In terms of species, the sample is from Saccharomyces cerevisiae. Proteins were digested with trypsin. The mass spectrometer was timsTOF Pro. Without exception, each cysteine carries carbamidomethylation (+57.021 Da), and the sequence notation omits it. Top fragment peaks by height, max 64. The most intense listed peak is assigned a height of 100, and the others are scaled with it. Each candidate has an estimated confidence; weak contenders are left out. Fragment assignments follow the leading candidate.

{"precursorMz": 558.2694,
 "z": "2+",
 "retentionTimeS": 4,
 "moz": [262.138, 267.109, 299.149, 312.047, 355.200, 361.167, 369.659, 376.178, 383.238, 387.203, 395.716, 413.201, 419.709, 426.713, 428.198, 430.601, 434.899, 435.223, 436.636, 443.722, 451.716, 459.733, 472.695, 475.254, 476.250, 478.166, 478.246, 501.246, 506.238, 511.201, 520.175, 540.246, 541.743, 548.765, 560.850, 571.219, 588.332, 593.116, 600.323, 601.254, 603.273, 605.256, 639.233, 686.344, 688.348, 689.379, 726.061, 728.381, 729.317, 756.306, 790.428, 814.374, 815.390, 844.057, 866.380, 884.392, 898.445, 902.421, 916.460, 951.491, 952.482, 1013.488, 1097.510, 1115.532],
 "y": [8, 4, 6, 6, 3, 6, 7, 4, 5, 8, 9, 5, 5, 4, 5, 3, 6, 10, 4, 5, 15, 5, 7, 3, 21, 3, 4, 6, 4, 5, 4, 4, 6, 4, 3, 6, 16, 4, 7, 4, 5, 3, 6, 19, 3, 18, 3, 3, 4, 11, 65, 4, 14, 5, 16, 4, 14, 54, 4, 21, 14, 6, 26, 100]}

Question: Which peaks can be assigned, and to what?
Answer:
1115.532 parent
902.421 y8
686.344 y6
451.716 y8++
815.390 y7
501.246 y9++
383.238 y3

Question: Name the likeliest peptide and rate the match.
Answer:
1. NVSESSEHVK (99%)

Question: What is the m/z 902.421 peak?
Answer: What appears at m/z 902.421 is y8, namely the last 8 residues (SESSEHVK), charge 1+.

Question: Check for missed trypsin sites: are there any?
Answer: Missed cleavages: none.

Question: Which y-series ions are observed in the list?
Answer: y3, y6, y7, y8 and y9.